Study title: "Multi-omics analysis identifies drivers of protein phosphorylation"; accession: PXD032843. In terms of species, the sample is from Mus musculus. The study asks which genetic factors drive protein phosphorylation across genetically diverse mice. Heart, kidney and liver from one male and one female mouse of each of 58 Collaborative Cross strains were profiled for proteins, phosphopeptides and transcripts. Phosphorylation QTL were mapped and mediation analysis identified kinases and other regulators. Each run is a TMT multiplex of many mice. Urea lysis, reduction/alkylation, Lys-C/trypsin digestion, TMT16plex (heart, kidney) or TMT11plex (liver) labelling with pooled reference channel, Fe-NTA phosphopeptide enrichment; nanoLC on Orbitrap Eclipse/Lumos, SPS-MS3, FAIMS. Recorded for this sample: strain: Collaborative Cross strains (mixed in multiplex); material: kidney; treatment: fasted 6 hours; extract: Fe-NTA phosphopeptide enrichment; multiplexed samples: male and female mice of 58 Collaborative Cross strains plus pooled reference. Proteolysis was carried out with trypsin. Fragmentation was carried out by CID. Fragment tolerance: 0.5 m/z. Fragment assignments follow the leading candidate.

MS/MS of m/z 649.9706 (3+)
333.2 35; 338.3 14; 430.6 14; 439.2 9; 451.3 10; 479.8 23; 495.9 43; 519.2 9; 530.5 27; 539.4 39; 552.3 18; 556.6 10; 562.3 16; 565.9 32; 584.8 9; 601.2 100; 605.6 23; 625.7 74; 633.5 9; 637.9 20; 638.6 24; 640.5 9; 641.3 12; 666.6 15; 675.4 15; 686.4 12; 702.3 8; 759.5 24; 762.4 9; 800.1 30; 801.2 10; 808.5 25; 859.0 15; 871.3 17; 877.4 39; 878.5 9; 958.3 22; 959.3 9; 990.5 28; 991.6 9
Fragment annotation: 495.9 b(7)++; 539.4 b(8)++; 877.4 b(6)+; 333.2 y(3)+; 565.9 b(9)-H2O++; 990.5 b(7)+; 530.5 b(8)-H2O++; 808.5 b(13)++; 759.5 b(13)-H3PO4++; 479.8 y(9)++; 958.3 y(9)+; 871.3 y(8)+; 562.3 b(3)+; 675.4 b(4)+; 666.6 b(11)-H3PO4++; 859.0 b(14)++; 686.4 y(6)+; 959.3 y(9)+ isotope; 519.2 y(5)+; 762.4 b(5)+; 878.5 b(6)+ isotope; 991.6 b(7)+ isotope; 702.3 y(7)-H3PO4+
Best candidate: (+304.21)-AGEISDLSANS(+79.97)GETGR, 0.98
PTMs: a TMTpro tag on the N-terminus and phosphorylation on S11; Chemical formula: C69[13C]7H128N21[15N]2O34P; Mass error: -0.4 ppm; Intensity explained: 55%; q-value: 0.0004; From protein: FXYD domain-containing ion transport regulator (Fxyd2, Q6ITT0); Residues: 2-17; Organism: Mus musculus; Order not shown by the fragments: A1-E3, A9-N10, G12-E13, G15-R16